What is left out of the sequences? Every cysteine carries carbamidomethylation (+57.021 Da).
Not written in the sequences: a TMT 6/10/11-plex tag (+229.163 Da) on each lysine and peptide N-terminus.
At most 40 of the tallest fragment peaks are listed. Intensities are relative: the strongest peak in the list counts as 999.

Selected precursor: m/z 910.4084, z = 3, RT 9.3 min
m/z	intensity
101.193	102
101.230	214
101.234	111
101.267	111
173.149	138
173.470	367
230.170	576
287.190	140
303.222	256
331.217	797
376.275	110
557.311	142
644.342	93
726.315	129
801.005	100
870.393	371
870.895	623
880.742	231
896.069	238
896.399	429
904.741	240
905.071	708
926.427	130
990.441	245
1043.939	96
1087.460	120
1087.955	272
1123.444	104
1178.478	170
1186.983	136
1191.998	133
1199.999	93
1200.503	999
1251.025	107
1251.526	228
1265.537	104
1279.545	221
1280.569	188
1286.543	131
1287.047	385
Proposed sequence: TPESACDCGSRPANACTCEK
Probability correct: 90%
Modified residues: only the fixed ones
Chemical formula: C101[13C]8H179N31[15N]2O40S4
Mass error: -1.7 ppm
Share of listed intensity explained: 34%
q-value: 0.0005
Source protein: DUF7871 domain-containing protein (CTHT_0044590, G0S953)
Residues: 70-89
Taxon: Chaetomium thermophilum
Neutral mass: 2728.203 Da
Peak identities: 376.275 y1; 926.427 y5; 870.393 y13++; 1199.999 y19++; 331.217 b1; 557.311 b3; 644.342 b4; 990.441 b7; 303.222 a1; 230.170 intact tag; 870.895 y13++ isotope

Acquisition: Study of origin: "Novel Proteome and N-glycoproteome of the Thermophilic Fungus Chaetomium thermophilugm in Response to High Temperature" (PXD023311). Source organism: Thermochaetoides thermophila. Peptides were generated by digestion with trypsin. Tandem mass spectra were obtained on Q Exactive Plus by means of HCD fragmentation.